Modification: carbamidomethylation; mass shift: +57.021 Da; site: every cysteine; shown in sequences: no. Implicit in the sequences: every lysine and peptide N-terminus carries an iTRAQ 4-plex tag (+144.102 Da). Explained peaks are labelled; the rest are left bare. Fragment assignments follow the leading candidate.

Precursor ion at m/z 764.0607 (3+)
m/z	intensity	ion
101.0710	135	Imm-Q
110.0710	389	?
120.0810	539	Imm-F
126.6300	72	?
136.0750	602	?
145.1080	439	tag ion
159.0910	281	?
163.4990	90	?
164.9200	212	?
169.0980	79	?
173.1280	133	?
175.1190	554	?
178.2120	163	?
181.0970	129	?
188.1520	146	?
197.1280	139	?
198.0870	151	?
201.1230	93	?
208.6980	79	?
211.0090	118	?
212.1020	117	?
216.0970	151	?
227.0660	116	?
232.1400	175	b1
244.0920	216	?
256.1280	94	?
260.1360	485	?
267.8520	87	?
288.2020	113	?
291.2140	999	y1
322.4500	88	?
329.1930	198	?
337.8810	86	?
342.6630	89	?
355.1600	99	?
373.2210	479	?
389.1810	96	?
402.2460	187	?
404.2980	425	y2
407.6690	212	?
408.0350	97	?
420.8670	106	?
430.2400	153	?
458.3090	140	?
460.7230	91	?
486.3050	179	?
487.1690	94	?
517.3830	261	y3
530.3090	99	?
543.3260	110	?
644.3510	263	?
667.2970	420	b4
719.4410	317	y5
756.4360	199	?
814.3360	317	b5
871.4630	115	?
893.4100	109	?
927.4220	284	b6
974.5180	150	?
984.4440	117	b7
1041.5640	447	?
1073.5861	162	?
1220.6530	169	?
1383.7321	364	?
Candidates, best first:
1) SFCQM[+15.9949]LGSQATTVSDILK [99%]
Modifications: oxidation on M5 | Explained intensity: 32% | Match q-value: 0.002 | Organism: Mus musculus | Residues the ladder does not order: F2-Q4, S8-V13, S14-D15

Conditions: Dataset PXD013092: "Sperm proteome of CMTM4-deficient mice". Species sampled: Mus musculus. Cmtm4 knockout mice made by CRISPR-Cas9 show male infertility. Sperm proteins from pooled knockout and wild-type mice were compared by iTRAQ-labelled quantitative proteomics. Sample conditions: material: sperm; itraq mix: Cmtm4 knockout and wild type. Digestion: trypsin. Measured on Q Exactive.